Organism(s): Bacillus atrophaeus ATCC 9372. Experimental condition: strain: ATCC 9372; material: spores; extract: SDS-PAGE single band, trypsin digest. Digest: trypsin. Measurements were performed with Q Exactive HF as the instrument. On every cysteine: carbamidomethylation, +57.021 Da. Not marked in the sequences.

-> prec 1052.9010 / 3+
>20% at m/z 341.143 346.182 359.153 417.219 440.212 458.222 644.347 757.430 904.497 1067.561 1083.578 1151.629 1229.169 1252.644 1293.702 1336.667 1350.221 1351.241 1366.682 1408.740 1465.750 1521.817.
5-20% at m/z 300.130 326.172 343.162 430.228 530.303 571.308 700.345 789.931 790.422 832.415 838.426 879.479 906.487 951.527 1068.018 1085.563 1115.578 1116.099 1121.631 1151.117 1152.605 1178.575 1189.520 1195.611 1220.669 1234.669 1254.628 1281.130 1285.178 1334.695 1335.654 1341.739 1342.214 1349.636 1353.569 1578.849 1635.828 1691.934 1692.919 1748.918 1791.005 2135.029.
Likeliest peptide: AADTVIEGVARPIDIGLVNGQYFINIAGGGR, 99%
Monoisotopic mass: 3155.6727 Da
Mass error: +2.7 ppm
Bonds covered: 21 of 30
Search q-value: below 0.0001
Protein: Lipid kinase (BATR1942_00895, A0ABM5LTP7)
Protein positions: 111-141
Taxon: Bacillus atrophaeus
Residues the ladder does not order: A1-T4, G8-V9, A10-R11, P12-I13, G28-R31
Annotated peaks:
m/z 300.13: int(NGQ)
m/z 326.17: int(PID)
m/z 341.14: b4-H2O
m/z 346.18: y4
m/z 359.15: b4
m/z 417.22: y5
m/z 430.23: a5
m/z 440.21: b5-H2O
m/z 458.22: b5
m/z 530.30: y6
m/z 571.31: b6
m/z 644.35: y7
m/z 700.35: b7
m/z 757.43: y8
m/z 789.93: b16^2
m/z 838.43: b9-H2O
m/z 904.50: y9
m/z 1067.56: y10
m/z 1083.58: b11
m/z 1151.12: y22^2
m/z 1178.58: y11-NH3
m/z 1195.61: y11
m/z 1220.67: y24-NH3^2
m/z 1229.17: y24^2
m/z 1252.64: y12
m/z 1285.18: y25-NH3^2
m/z 1293.70: b13
m/z 1341.74: y26-NH3^2
m/z 1349.64: y13-NH3
m/z 1350.22: y26^2
m/z 1366.68: y13
m/z 1408.74: b14
m/z 1465.75: y14
m/z 1521.82: b15
m/z 1578.85: b16
m/z 1635.83: y16
m/z 1691.93: b17
m/z 1748.92: y17
m/z 1791.01: b18